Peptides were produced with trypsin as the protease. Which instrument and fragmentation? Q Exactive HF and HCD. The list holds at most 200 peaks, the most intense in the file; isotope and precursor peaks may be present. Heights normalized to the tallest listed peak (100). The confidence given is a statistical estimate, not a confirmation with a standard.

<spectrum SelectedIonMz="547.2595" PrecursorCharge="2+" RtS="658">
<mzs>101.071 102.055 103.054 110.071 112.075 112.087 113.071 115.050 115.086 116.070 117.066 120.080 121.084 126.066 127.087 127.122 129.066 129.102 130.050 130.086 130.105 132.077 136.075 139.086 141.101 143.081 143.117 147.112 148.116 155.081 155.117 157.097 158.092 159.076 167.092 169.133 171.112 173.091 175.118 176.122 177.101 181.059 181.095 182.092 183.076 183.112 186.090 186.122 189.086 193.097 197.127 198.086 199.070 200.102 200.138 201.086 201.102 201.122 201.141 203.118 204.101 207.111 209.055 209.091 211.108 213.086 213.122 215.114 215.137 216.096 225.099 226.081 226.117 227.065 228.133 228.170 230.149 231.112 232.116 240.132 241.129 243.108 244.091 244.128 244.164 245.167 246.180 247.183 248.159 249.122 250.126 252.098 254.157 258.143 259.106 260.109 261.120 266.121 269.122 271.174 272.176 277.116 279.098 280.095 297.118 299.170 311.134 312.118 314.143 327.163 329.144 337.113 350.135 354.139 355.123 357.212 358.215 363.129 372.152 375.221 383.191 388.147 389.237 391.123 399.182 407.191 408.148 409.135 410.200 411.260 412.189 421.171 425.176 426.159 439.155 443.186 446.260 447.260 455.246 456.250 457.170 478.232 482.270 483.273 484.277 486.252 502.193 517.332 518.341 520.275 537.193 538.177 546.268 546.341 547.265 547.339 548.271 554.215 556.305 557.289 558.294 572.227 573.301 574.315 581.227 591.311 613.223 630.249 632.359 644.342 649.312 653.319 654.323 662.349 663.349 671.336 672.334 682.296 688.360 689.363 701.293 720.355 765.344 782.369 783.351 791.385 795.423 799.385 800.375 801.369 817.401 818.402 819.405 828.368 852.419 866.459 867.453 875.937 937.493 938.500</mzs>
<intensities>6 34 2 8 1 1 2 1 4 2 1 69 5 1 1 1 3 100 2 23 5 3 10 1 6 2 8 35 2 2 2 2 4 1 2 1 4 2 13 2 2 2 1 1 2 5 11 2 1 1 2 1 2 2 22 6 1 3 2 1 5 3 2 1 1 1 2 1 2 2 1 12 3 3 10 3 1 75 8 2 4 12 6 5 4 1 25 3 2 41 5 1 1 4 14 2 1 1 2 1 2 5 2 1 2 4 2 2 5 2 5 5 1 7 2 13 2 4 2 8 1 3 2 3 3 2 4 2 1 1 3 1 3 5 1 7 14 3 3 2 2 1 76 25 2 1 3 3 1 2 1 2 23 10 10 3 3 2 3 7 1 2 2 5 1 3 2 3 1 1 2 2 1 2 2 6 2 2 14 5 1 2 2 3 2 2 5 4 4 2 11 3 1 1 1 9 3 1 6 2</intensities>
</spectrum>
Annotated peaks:
  147.112 y1
  246.180 y2
  375.221 y3
  446.260 y4
  574.315 y5
  688.360 y6
  817.401 y7
  277.116 b2
  129.102 y1-H2O
  130.086 y1-NH3
  228.170 y2-H2O
  357.212 y3-H2O
  556.305 y5-H2O
  557.289 y5-NH3
  671.336 y6-NH3
  799.385 y7-H2O
  800.375 y7-NH3
  259.106 b2-H2O
  388.147 b3-H2O
  502.193 b4-H2O
  630.249 b5-H2O
  102.055 a1
  249.122 a2
  311.134 int QAE-H2O
  314.143 int NQA
  329.144 int QAE
  354.139 int ENQ-H2O
  372.152 int ENQ
  443.186 int ENQA
  101.071 imm(Q)
  120.080 imm(F)
  121.084 imm(F) 13C
  130.105 y1-H2O 13C
  148.116 y1 13C
  247.183 y2 13C
  250.126 a2 13C
  260.109 b2-H2O 13C
  358.215 y3-H2O 13C
  447.260 y4 13C
  558.294 y5-NH3 13C
  672.334 y6-NH3 13C
  689.363 y6 13C
  818.402 y7 13C
  819.405 y7 13C2
Match: EFENQAEVK
Assignment confidence: high
Lower-ranked matches: none close
PTMs: none
Error: -3.9 ppm
Share of listed intensity explained: 45%
Cleavages seen: 7 of 8
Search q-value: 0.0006
Order not fixed by the main ion series: E1-F2